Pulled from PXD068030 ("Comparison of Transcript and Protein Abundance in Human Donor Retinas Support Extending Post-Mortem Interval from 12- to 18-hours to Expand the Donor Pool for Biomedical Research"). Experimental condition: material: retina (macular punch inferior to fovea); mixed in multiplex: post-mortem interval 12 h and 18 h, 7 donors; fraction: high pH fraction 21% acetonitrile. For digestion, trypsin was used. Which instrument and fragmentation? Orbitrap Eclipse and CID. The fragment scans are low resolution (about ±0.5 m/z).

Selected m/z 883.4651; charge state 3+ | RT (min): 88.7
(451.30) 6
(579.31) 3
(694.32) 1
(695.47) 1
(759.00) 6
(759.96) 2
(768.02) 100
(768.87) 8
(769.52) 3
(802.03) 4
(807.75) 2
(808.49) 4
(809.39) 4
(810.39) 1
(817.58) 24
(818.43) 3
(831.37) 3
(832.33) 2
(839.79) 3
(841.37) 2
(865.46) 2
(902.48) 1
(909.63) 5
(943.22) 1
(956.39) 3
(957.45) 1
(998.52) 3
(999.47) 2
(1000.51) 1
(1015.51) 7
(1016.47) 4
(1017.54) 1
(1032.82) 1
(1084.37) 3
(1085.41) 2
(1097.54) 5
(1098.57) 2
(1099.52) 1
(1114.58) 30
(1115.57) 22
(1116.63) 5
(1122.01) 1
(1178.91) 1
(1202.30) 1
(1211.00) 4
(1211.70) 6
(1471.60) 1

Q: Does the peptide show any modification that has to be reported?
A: Yes, it has a TMTpro tag on K20.

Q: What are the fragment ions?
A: 451.30 [y1], 579.31 [y2], 809.39 [y4], 768.02 [y10^2+], 817.58 [y11^2+], 909.63 [y13^2+], 1211.00 [y18^2+], 831.37 [b7], 902.48 [b8], 1015.51 [b9], 1114.58 [b10], 1211.70 [b11], 759.00 [y10-18^2+], 808.49 [y11-18^2+], 998.52 [b9-17], 1097.54 [b10-17], 810.39 [y4 isotope], 832.33 [b7 isotope], 999.47 [b9-17 isotope], 1016.47 [b9 isotope], 1098.57 [b10-17 isotope], 1115.57 [b10 isotope]

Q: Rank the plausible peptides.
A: NIPPYFVALVPQEEELDDQK(+304.21) [secure, 99%]

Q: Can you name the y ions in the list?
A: y1, y2, y4, y10, y11, y13 and y18.

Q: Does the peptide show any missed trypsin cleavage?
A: Count: 0.

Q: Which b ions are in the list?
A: b7, b8, b9, b10 and b11.